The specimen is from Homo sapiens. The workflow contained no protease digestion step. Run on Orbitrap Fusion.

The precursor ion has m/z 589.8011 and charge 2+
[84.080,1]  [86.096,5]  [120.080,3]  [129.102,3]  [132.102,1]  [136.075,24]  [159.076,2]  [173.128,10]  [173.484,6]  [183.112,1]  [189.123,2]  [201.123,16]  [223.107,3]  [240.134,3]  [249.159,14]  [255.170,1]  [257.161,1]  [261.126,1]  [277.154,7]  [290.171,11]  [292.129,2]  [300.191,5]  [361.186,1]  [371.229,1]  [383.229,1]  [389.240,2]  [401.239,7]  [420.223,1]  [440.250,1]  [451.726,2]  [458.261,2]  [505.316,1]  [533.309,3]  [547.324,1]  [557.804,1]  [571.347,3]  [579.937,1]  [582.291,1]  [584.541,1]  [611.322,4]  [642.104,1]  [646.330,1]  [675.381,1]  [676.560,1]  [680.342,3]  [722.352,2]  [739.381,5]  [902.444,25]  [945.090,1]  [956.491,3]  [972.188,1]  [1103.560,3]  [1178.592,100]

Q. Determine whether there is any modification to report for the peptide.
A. Yes. Present: oxidation on M7.

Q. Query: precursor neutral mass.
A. 1177.588 Da, the result of (m/z minus 1.00728) times 2.

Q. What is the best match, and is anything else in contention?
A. YLYQKIM[+15.9949]FG [0.99]

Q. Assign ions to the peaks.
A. y_2 at 223.107 | y_5 at 611.322 | y_6 at 739.381 | y_7 at 902.444 | y_7++ at 451.726 | b_2 at 277.154 | b_7 at 956.491 | b_8 at 1103.560 | y_5-CH4SO at 547.324 | y_6-CH4SO at 675.381 | y_6-NH3 at 722.352 | a_2 at 249.159 | precursor-CH4SO++ at 557.804 | precursor at 1178.592 | YQK internal at 420.223 | LYQK internal at 533.309 | immonium K-NH3 at 84.080 | immonium L/I at 86.096 | immonium F at 120.080 | immonium Y at 136.075

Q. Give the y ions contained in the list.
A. y2, y5, y6 and y7.